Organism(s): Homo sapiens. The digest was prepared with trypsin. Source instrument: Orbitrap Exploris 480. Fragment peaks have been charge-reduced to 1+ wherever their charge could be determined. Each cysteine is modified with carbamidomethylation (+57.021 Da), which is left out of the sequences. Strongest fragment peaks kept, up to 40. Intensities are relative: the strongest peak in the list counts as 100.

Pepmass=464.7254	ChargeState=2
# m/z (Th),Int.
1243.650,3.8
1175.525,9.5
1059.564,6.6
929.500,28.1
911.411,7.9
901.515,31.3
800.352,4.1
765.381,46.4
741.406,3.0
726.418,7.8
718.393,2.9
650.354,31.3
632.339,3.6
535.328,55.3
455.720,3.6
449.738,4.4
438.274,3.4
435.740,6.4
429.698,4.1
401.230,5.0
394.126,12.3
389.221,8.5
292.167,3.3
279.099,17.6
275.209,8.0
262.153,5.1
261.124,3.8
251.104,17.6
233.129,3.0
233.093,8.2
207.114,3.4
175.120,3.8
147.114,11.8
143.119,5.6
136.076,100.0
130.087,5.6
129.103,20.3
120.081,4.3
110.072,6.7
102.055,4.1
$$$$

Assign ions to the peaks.
147.11 [y1] | 275.21 [y2] | 438.27 [y3] | 535.33 [y4] | 650.35 [y5] | 765.38 [y6] | 279.10 [b2] | 394.13 [b3] | 129.10 [y1-H2O] | 130.09 [y1-NH3] | 632.34 [y5-H2O] | 251.10 [a2] | 455.72 [p-H2O^2+] | 233.13 [int(PY-CO)] | 261.12 [int(PY)] | 292.17 [int(YK)] | 389.22 [int(PYK)] | 136.08 [immonium Y]

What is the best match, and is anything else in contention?
YDDPYKK
Match confidence: 99%

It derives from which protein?
RNA-binding protein 14 (RBM14, Q96PK6), residues 588 to 594.